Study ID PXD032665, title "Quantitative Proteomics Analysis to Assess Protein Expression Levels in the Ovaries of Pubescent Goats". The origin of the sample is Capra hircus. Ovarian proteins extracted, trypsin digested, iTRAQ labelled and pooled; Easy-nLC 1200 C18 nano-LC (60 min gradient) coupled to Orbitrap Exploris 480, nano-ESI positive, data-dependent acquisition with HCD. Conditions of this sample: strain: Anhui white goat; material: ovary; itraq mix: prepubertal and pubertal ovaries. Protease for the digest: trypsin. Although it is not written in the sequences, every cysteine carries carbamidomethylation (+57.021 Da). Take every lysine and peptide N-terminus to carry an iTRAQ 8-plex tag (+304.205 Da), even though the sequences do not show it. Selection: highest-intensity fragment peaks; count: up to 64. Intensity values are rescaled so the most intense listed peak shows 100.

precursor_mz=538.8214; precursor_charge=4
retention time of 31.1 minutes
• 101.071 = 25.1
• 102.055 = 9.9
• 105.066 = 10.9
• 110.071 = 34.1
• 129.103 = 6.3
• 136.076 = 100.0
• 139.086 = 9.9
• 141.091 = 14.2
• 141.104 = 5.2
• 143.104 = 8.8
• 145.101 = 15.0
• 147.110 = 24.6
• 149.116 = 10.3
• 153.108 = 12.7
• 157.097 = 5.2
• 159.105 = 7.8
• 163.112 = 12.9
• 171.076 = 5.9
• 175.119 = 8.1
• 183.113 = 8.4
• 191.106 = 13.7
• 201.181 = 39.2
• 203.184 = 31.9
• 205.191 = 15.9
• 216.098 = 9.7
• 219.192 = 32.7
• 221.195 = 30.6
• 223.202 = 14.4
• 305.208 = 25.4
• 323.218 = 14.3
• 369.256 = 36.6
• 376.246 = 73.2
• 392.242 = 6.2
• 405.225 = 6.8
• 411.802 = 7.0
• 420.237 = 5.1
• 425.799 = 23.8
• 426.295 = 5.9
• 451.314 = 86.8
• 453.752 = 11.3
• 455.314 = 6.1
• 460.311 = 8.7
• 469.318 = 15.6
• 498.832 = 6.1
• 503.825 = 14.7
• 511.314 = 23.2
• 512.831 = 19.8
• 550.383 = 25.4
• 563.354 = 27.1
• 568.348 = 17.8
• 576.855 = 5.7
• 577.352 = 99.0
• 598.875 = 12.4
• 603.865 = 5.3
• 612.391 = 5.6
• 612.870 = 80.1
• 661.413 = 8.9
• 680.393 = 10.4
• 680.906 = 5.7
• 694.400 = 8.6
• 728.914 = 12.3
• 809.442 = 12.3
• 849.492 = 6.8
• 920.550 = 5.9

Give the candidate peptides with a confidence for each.
KLSSEAYSQVK
Confidence in the match: 99%

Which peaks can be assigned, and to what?
imm Q (101.07); imm E (102.06); imm Y (136.08); SQ internal (216.10); cleaved tag (305.21); b1^2+ (369.26); b2^2+ (425.80); y1 (451.31); b3-H2O^2+ (460.31); b3^2+ (469.32); b4-H2O^2+ (503.83); b4^2+ (512.83); y2 (550.38); b5-H2O^2+ (568.35); b5^2+ (577.35); b6-H2O^2+ (603.87); b6^2+ (612.87); y3-NH3 (661.41); b7^2+ (694.40); b8-H2O^2+ (728.91)

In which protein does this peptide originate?
tRNA (cytosine(34)-C(5))-methyltransferase (NSUN2, A0A452F9M0), residues 702 to 712 (not unique: other genes encoding it, 5).

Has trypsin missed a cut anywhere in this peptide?
1 in total, after K1.

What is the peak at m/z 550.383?
m/z 550.383 is assigned as y2, that is, the last 2 residues (VK), charge 1+.